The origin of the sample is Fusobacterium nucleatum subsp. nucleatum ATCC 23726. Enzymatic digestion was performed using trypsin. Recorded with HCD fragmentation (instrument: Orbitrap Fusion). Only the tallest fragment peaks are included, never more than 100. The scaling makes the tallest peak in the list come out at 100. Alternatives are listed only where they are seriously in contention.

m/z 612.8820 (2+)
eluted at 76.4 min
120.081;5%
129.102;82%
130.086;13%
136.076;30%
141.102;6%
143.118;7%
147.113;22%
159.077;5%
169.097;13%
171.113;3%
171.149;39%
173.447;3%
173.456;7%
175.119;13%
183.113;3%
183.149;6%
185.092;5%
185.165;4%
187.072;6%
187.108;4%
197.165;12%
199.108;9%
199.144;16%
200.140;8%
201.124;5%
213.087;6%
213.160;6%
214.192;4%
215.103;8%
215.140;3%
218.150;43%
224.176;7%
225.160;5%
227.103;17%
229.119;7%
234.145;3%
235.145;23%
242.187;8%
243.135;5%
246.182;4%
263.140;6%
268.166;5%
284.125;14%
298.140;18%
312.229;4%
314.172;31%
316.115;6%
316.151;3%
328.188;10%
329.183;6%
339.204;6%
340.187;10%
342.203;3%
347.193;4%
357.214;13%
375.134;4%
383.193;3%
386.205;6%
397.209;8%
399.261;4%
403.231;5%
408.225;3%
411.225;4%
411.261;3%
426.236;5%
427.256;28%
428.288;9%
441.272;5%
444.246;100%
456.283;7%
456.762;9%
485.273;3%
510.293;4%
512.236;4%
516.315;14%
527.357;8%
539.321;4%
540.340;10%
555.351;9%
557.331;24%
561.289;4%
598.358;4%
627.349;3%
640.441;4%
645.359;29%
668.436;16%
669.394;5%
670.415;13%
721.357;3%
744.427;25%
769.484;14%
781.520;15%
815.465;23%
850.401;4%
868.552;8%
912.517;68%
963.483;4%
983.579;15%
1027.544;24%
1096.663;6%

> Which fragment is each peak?
129.102: y1-H2O | 130.086: y1-NH3 | 147.113: y1 | 200.140: y2-H2O | 201.124: y2-NH3 | 214.192: a2 | 218.150: y2 | 224.176: b2-H2O | 225.160: b2-NH3 | 242.187: b2 | 298.140: int(PEA) | 312.229: int(VVI) | 328.188: int(LDV) | 329.183: y3-H2O | 339.204: b3-H2O | 340.187: b3-NH3 | 347.193: y3 | 357.214: b3 | 426.236: y4-H2O | 427.256: int(LDVV) | 428.288: a4 | 444.246: y4 | 456.283: b4 | 527.357: a5 | 539.321: y5-H2O | 555.351: b5 | 557.331: y5 | 640.441: a6 | 668.436: b6 | 670.415: y6 | 769.484: y7 | 781.520: b7 | 868.552: y8 | 983.579: y9 | 1096.663: y10

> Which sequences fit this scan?
1) KLDVVILPEAK, probability 99%
Probable co-eluting peptide: VVDPAVEIVER [z=2] - 175.119: y1 | 199.144: b2 | 314.172: b3 | 403.231: y3 | 411.225: b4 | 516.315: y4 | 645.359: y5 | 744.427: y6 | 815.465: y7 | 912.517: y8 | 1027.544: y9